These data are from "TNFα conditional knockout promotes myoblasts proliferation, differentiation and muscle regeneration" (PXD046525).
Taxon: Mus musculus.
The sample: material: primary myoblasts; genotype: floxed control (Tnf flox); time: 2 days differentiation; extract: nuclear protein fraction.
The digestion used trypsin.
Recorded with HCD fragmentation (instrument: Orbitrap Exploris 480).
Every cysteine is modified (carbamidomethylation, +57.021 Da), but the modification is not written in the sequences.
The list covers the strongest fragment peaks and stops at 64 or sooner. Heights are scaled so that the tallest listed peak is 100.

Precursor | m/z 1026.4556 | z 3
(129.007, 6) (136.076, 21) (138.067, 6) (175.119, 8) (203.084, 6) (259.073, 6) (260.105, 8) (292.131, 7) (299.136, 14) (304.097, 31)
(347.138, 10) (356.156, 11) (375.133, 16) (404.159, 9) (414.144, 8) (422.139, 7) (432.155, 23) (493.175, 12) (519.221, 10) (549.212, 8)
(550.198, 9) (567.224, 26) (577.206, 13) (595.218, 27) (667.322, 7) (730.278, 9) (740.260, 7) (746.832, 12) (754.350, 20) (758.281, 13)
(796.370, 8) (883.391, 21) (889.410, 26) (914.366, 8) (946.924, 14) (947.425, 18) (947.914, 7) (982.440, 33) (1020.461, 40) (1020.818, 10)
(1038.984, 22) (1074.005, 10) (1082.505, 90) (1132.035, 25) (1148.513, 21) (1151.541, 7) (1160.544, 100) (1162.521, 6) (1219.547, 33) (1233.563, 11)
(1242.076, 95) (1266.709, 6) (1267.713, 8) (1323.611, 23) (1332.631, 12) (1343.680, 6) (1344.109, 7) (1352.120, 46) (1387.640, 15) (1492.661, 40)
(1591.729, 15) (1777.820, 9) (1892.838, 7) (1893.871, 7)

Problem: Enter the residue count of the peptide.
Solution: 27 residues long.

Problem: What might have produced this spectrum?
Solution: N[Deamidated]GMAGYYGVSLADWVCLAQHESNYNTR - 98%

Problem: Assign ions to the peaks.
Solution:
- y20++, 1160.544
- y21++, 1242.076
- y18++, 1082.505
- y23++, 1352.120
- y12, 1492.661
- y8, 1020.461
- y16++, 982.440
- y10, 1219.547
- b3, 304.097
- b6, 595.218
- a6, 567.224
- y14++, 889.410
- y19++, 1132.035
- b5, 432.155
- y22++, 1323.611
- y17++, 1038.984
- y9, 1148.513
- imm. Y, 136.076
- y7, 883.391
- y6, 754.350
- y15++ isotope, 947.425
- b4, 375.133
- y13, 1591.729
- y24++, 1387.640
- y15++, 946.924
- b6-H2O, 577.206
- b7, 758.281
- y12++, 746.832
- y11, 1332.631
- y21-NH3++, 1233.563
- a4, 347.138
- y14, 1777.820
- a5, 404.159
- int(VC), 260.105
- b5-H2O, 414.144
- y13++, 796.370
- y1, 175.119
- b9, 914.366
- y20-H2O++, 1151.541
- int(AGY), 292.131
- y15, 1892.838
- y5, 667.322
- int(MA), 203.084
- b21++, 1162.521

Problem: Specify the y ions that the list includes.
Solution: y1, y5, y6, y7, y8, y9, y10, y11, y12, y13, y14, y15, y16, y17, y18, y19, y20, y21, y22, y23 and y24.

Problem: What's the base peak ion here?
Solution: m/z: 1160.544 | Ion: y20++ | Description: the last 20 residues (GVSLADWVCLAQHESNYNTR), charge 2+

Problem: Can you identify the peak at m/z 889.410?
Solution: m/z 889.410 is assigned as y14++, that is, the last 14 residues (WVCLAQHESNYNTR), charge 2+.

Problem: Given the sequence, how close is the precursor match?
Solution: The calculated value is m/z 1026.4554, and the resulting error is +0.2 ppm.